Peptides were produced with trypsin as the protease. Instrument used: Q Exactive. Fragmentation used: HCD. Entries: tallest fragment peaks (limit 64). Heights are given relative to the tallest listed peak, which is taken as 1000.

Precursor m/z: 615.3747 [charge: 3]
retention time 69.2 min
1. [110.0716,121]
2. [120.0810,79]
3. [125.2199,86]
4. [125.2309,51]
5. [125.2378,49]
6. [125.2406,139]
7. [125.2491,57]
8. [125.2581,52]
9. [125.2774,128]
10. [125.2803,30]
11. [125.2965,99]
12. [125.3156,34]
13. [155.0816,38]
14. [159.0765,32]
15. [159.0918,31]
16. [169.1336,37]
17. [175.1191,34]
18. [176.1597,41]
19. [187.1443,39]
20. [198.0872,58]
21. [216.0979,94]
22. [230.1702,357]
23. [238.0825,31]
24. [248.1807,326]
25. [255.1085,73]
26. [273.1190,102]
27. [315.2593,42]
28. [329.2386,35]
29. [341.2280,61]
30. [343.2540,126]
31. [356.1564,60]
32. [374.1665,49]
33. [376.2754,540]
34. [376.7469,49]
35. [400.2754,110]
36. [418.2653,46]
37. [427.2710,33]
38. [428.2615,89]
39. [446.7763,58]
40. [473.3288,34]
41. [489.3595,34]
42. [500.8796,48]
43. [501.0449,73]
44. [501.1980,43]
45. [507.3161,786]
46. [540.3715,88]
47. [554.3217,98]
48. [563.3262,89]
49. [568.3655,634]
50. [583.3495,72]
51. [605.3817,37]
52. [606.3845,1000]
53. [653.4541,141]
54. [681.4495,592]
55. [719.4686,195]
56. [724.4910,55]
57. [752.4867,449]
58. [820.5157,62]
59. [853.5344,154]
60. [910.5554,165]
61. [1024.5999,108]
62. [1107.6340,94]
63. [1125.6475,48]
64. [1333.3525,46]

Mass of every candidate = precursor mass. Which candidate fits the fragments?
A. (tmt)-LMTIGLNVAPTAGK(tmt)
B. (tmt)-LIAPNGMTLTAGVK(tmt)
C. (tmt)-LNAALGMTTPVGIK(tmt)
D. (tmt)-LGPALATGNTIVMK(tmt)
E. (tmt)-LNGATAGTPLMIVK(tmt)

Answer: D
The counts of b and y ions that match are 3 for A, 2 for B, 3 for C, 14 for D and 4 for E.

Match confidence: secure, 99%
Annotated peaks: 376.2754 (y1), 507.3161 (y2), 606.3845 (y3), 719.4686 (y4), 820.5157 (y5), 343.2540 (b1), 400.2754 (b2), 568.3655 (b4), 681.4495 (b5), 752.4867 (b6), 853.5344 (b7), 910.5554 (b8), 1024.5999 (b9), 1125.6475 (b10), 1107.6340 (b10-18), 315.2593 (a1), 540.3715 (a4), 653.4541 (a5), 724.4910 (a6), 155.0816 (internal-GP), 159.0765 (internal-TG), 198.0872 (internal-NT-18), 216.0979 (internal-NT), 255.1085 (internal-TGN-18), 273.1190 (internal-TGN), 374.1665 (internal-TGNT), 230.1702 (cleaved tag)